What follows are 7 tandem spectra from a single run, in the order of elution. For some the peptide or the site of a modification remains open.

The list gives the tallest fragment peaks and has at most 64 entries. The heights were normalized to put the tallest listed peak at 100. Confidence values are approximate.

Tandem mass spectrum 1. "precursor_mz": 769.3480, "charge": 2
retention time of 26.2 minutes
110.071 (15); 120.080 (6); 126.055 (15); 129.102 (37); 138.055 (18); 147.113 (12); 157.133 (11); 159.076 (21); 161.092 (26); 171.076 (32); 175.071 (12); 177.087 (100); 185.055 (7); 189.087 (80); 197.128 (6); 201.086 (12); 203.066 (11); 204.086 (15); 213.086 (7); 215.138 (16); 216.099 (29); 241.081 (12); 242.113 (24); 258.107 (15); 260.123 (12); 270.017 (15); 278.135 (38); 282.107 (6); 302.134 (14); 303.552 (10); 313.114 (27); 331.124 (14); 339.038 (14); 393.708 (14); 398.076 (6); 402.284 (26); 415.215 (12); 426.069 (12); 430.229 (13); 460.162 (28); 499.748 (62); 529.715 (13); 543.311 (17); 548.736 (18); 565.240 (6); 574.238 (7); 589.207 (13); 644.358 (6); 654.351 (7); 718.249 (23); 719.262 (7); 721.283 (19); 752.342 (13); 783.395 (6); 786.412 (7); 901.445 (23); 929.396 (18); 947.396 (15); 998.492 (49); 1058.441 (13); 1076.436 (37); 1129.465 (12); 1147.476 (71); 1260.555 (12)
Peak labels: 177.087 y2 +SA, 278.135 y3 +T, 203.066 b2 +DS, 331.124 b3 +Q, 460.162 b4 +E, 589.207 b5 +E, 718.249 b6 +E, 947.396 b8 +KT, 1076.436 b9 +E, 1147.476 b10 +A, 574.238 b10²⁺, 1260.555 b11 +L, 159.076 y2-H2O, 260.123 y3-H2O, 185.055 b2-H2O, 313.114 b3-H2O, 929.396 b8-H2O, 1058.441 b9-H2O, 529.715 b9-H2O²⁺, 1129.465 b10-H2O, 565.240 b10-H2O²⁺, 175.071 a2, 302.134 internal-TEA, 415.215 internal-TEAL, 430.229 internal-KTEA
Proposed peptide: DSQEEEKTEALTSA
Assignment confidence: firm, 99%
Chemical formula: C61H100N16O30
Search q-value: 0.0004
Observed mass: 1536.681 Da

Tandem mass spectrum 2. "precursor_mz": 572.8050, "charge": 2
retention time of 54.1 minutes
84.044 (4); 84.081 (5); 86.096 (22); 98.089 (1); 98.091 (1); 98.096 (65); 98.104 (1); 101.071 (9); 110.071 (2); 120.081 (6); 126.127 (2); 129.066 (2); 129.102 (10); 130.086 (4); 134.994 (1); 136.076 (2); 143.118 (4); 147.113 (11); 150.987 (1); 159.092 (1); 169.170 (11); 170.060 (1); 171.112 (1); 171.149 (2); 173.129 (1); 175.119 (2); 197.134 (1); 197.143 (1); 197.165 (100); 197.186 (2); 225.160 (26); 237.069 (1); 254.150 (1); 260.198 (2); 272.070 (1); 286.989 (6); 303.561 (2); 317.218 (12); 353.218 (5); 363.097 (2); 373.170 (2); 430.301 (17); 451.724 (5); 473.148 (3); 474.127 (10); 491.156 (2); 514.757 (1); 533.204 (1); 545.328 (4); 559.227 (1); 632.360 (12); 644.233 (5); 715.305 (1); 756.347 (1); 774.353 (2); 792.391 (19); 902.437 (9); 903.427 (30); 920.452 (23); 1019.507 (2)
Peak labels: 147.113 y1 +K, 260.198 y2 +L, 317.218 y3 +G, 430.301 y4 +L, 545.328 y5 +D, 632.360 y6 +S, 792.391 y7 +C(+57.02), 920.452 y8 +Q, 225.160 b2 +(+26.02)-VV, 353.218 b3 +Q, 715.305 b6 +C(+57.02)SD, 129.102 y1-H2O, 130.086 y1-NH3, 902.437 y8-H2O, 903.427 y8-NH3, 451.724 y8-H2O²⁺, 98.096 a1, 197.165 a2, 143.118 internal-LG-CO, 171.112 internal-LG, 363.097 internal-C(+57.02)SD, 373.170 internal-SDLG, 491.156 internal-QC(+57.02)SD, 84.044 imm Q-NH3, 84.081 imm K-NH3, 86.096 imm L/I, 101.071 imm Q
Proposed peptide: (+26.02)-VVQC(+57.02)SDLGLK
Assignment confidence: good, 85%
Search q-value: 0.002
Observed mass: 1143.595 Da

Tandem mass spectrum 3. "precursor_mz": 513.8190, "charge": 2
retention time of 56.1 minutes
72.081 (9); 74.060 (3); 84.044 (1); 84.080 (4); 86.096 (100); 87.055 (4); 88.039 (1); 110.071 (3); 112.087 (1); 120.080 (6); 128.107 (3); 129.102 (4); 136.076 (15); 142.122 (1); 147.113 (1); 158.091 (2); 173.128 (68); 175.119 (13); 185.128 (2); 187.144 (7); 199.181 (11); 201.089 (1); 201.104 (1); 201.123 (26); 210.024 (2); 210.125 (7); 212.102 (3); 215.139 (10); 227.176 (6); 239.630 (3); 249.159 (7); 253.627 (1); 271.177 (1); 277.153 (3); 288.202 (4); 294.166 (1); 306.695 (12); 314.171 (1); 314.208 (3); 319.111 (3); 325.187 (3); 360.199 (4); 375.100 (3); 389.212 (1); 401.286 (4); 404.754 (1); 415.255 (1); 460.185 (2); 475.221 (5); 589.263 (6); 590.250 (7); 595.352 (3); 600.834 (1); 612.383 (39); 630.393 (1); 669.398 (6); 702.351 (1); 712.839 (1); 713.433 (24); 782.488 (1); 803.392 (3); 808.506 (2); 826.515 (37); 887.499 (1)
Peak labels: 175.119 y1 +R, 288.202 y2 +L, 401.286 y3 +I, 612.383 y5 +PN, 306.695 y5²⁺, 713.433 y6 +T, 826.515 y7 +I, 201.123 b2 +SI, 314.208 b3 +I, 415.255 b4 +T, 158.091 y1-NH3, 271.177 y2-NH3, 595.352 y5-NH3, 808.506 y7-H2O, 404.754 y7-H2O²⁺, 173.128 a2, 187.144 internal-IT-CO, 199.181 internal-II-CO, 212.102 internal-PN, 215.139 internal-IT, 227.176 internal-II, 325.187 internal-PNI, 74.060 imm T, 86.096 imm L/I, 87.055 imm N, 112.087 imm R-NH3
Proposed peptide: SIITPNILR
Assignment confidence: firm, 99%
Chemical formula: C46H83N13O13
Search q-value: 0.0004
Observed mass: 1025.623 Da

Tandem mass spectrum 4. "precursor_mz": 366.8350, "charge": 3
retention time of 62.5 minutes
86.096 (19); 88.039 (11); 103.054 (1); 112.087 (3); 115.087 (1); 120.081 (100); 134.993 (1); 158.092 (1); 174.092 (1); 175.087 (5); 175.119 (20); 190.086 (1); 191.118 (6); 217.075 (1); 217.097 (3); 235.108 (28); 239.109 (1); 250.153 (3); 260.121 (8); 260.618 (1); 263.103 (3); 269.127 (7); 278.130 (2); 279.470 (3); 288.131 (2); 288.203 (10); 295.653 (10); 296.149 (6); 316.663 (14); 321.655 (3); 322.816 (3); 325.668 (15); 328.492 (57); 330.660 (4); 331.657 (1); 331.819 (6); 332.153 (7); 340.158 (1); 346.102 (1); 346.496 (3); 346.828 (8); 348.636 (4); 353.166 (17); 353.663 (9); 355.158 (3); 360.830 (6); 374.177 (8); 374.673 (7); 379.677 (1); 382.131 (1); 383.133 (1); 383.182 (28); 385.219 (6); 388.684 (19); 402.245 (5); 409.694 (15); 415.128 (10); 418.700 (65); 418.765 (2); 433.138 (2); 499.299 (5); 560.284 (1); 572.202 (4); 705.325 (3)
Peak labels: 175.119 y1 +R, 288.203 y2 +L, 402.245 y3 +N, 499.299 y4 +P, 250.153 y4²⁺, 383.182 y6²⁺ +D(+37.95)I, 418.700 y7²⁺ +A, 279.470 y7³⁺, 328.492 y8³⁺ +F, 263.103 b2 +DF, 158.092 y1-NH3, 385.219 y3-NH3, 374.177 y6-H2O²⁺, 374.673 y6-NH3²⁺, 409.694 y7-H2O²⁺, 88.039 a1, 235.108 a2, 360.830 parent-H2O³⁺, 86.096 imm L/I, 112.087 imm R-NH3, 120.081 imm F
Proposed peptide: DFADIPNLR with a calcium ion in place of two protons (+37.947 Da); the site is not settled
Assignment confidence: good, 90%
Observed mass: 1097.483 Da

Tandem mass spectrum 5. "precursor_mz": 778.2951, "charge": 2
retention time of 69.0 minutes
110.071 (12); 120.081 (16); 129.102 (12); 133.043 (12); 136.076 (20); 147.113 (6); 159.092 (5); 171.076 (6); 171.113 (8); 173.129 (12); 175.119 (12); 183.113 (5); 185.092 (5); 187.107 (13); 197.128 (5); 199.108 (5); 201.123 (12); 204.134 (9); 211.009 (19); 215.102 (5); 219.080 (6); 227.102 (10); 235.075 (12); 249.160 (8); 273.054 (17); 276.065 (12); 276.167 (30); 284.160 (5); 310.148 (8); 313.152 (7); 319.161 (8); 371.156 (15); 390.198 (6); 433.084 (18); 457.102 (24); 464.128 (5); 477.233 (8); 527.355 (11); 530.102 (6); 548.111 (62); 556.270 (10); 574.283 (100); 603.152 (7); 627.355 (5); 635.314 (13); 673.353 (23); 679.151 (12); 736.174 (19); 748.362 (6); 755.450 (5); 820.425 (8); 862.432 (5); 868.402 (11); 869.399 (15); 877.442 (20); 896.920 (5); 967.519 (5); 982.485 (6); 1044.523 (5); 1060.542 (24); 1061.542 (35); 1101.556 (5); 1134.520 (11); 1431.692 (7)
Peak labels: 147.113 y1 +K, 204.134 y2 +G, 319.161 y3 +D, 390.198 y4 +A, 477.233 y5 +S, 574.283 y6 +P, 673.353 y7 +V, 820.425 y8 +F, 877.442 y9 +G, 273.054 b2 +C(+39.99)E, 433.084 b3 +C(+57.02), 548.111 b4 +D, 679.151 b5 +M, 736.174 b6 +G, 129.102 y1-H2O, 187.107 y2-NH3, 556.270 y6-H2O, 530.102 b4-H2O, 185.092 internal-PS, 197.128 internal-VP, 276.065 internal-C(+57.02)D, 284.160 internal-VPS, 371.156 internal-PSAD, 464.128 internal-C(+57.02)DMG, 120.081 imm F, 133.043 imm C(cam)
Proposed peptide: C(+39.99)EC(+57.02)DMGFVPSADGK
Assignment confidence: fair, 75%
Observed mass: 1554.576 Da

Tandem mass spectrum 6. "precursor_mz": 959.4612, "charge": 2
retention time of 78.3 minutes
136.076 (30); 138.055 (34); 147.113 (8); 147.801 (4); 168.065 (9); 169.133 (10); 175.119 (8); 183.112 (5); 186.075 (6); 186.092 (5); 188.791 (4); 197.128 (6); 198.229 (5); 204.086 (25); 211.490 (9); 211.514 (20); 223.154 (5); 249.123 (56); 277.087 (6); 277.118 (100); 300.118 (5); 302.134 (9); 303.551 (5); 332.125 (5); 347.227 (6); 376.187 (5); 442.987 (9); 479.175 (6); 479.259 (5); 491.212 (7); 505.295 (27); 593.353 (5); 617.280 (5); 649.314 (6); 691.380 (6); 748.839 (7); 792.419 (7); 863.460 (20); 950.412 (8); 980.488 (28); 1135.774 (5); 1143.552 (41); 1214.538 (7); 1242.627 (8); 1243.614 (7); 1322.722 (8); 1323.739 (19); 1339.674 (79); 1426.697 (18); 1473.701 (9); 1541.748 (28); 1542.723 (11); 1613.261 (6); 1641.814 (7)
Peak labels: none made
Proposed peptide: no reliable match
Observed mass: 1916.908 Da

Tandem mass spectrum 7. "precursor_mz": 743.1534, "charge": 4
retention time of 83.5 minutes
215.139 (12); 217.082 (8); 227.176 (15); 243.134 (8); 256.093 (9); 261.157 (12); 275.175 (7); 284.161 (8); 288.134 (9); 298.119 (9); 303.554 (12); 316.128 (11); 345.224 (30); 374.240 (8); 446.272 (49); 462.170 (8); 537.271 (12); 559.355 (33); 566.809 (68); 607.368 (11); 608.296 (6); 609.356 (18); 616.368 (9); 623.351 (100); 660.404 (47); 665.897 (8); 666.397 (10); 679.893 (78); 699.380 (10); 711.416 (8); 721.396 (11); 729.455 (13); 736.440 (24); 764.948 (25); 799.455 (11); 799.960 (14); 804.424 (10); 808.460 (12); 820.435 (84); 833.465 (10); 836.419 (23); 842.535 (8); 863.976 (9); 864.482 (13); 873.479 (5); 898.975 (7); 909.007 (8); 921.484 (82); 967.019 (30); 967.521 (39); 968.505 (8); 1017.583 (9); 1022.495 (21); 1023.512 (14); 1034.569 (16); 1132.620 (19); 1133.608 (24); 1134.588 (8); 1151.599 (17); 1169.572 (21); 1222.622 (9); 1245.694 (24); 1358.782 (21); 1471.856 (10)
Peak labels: none made
Proposed peptide: not identified
Observed mass: 2968.584 Da

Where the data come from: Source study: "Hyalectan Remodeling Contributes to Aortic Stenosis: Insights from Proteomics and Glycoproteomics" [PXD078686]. The sample is from Homo sapiens. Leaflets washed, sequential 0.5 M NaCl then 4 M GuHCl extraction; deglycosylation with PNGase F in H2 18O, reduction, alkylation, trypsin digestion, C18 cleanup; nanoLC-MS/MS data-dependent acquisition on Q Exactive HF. Conditions of this sample: material: aortic valve leaflet; extract: 4 M guanidine hydrochloride extract (core matrisome), deglycosylated. Proteolysis: trypsin. Instrument and fragmentation method: Q Exactive HF, HCD.